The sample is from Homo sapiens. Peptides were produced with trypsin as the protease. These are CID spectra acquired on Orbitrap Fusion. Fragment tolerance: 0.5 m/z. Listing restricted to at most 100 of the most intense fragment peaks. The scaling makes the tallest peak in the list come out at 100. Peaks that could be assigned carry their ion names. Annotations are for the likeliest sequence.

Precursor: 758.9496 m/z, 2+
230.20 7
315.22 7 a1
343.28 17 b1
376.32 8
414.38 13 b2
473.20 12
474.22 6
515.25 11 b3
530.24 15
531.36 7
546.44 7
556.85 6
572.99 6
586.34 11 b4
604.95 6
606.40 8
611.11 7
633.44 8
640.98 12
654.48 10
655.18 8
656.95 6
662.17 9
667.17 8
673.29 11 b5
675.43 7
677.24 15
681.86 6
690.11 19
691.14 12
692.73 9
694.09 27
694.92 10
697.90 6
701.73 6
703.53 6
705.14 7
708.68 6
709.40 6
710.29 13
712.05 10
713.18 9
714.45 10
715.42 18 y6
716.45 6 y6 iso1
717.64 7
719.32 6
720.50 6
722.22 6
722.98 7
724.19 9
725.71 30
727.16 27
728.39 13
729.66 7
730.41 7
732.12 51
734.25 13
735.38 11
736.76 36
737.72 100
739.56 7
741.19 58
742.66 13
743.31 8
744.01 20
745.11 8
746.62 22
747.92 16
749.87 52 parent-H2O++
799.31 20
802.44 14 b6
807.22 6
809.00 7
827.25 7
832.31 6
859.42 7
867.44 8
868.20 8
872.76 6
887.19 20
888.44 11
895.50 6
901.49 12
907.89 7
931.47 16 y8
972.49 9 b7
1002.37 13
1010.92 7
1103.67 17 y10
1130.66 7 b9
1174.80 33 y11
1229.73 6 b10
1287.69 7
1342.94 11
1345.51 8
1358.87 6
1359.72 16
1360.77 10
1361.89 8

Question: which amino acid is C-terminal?
R, arginine.

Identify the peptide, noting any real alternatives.
(+229.16)-LATASEK(+42.01)GTVIR (prob. 0.99)

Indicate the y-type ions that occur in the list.
y6, y8, y10 and y11.

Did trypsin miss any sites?
No.